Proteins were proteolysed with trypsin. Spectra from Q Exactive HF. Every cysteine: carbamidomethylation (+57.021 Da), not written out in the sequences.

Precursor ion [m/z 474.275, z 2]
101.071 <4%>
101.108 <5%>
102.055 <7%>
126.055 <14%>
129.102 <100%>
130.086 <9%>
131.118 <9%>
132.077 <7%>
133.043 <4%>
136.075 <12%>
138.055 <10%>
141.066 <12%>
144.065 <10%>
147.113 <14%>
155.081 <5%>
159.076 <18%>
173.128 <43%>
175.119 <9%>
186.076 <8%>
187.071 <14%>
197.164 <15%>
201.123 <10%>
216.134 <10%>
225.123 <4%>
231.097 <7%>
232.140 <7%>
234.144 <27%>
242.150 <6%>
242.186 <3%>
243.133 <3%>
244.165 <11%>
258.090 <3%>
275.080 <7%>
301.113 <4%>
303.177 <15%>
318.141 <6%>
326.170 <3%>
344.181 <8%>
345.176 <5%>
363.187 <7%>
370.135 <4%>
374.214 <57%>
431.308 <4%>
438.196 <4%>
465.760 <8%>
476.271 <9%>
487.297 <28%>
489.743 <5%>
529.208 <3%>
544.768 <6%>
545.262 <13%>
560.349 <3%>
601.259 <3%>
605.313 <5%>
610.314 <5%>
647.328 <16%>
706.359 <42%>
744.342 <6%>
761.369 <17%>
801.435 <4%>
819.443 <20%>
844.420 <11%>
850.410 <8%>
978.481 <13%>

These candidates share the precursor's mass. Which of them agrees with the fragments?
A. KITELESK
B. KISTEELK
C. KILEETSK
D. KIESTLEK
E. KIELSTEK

A, sequence KITELESK. Counting the matched b and y ions gives 9 for A, 5 for B, 6 for C, 5 for D and 5 for E.

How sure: 98%
Peak annotations:
mz,ion
129.10,y1-H2O
706.36,y6
234.14,y2
819.44,y7
147.11,y1
216.13,y2-H2O
476.27,y4
130.09,y1-NH3
465.76,prec-NH3^2
344.18,internal-ITE
102.06,imm E
363.19,y3
345.18,y3-H2O
101.11,a1
605.31,y5
801.44,b7
326.17,internal-ITE-H2O
242.19,b2